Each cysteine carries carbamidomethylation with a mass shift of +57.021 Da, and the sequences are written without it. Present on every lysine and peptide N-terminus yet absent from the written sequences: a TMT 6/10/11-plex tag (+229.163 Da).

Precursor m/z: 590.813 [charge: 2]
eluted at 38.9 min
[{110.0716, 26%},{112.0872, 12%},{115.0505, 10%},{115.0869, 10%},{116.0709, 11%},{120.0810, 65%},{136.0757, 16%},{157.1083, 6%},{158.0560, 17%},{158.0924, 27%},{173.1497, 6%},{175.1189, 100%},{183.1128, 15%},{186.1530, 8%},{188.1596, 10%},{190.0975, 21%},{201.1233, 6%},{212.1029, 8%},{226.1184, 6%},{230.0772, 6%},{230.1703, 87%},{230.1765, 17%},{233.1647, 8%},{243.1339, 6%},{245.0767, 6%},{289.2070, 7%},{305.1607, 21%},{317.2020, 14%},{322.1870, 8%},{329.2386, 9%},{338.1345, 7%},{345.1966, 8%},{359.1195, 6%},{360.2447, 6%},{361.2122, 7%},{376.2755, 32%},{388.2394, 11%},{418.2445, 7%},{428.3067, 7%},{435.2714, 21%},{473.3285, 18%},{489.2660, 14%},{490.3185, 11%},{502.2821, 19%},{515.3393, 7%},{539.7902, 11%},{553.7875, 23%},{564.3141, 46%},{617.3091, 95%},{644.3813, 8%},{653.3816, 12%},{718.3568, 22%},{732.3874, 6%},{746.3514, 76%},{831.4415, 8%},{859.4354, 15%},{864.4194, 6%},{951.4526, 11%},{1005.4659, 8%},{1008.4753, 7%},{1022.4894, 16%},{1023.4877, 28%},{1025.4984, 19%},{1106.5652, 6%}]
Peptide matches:
1) SANDELFR - near certain
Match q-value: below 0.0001
Assigned peaks:
[{110.0716, 26%} [none],{112.0872, 12%} [imm R-NH3],{115.0505, 10%} [none],{115.0869, 10%} [none],{116.0709, 11%} [none],{120.0810, 65%} [imm F],{136.0757, 16%} [none],{157.1083, 6%} [y1-H2O],{158.0560, 17%} [none],{158.0924, 27%} [y1-NH3],{173.1497, 6%} [none],{175.1189, 100%} [y1],{183.1128, 15%} [none],{186.1530, 8%} [none],{188.1596, 10%} [none],{190.0975, 21%} [none],{201.1233, 6%} [none],{212.1029, 8%} [none],{226.1184, 6%} [none],{230.0772, 6%} [int(ND)],{230.1703, 87%} [whole tag],{230.1765, 17%} [none],{233.1647, 8%} [none],{243.1339, 6%} [int(EL)],{245.0767, 6%} [int(DE)],{289.2070, 7%} [a1],{305.1607, 21%} [y2-NH3],{317.2020, 14%} [b1],{322.1870, 8%} [y2],{329.2386, 9%} [none],{338.1345, 7%} [none],{345.1966, 8%} [none],{359.1195, 6%} [int(NDE)],{360.2447, 6%} [a2],{361.2122, 7%} [none],{376.2755, 32%} [none],{388.2394, 11%} [b2],{418.2445, 7%} [y3-NH3],{428.3067, 7%} [none],{435.2714, 21%} [y3],{473.3285, 18%} [none],{489.2660, 14%} [none],{490.3185, 11%} [none],{502.2821, 19%} [b3],{515.3393, 7%} [none],{539.7902, 11%} [none],{553.7875, 23%} [none],{564.3141, 46%} [y4],{617.3091, 95%} [b4],{644.3813, 8%} [none],{653.3816, 12%} [none],{718.3568, 22%} [a5],{732.3874, 6%} [none],{746.3514, 76%} [b5],{831.4415, 8%} [a6],{859.4354, 15%} [b6],{864.4194, 6%} [y7],{951.4526, 11%} [none],{1005.4659, 8%} [none],{1008.4753, 7%} [none],{1022.4894, 16%} [none],{1023.4877, 28%} [none],{1025.4984, 19%} [none],{1106.5652, 6%} [none]]

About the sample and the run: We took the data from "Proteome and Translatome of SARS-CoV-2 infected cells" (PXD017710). Organism(s): Homo sapiens. Experimental condition: run type: fraction series; material: cells; fraction: 2. Protease: trypsin. Acquisition details: instrument Q Exactive HF, fragmentation HCD.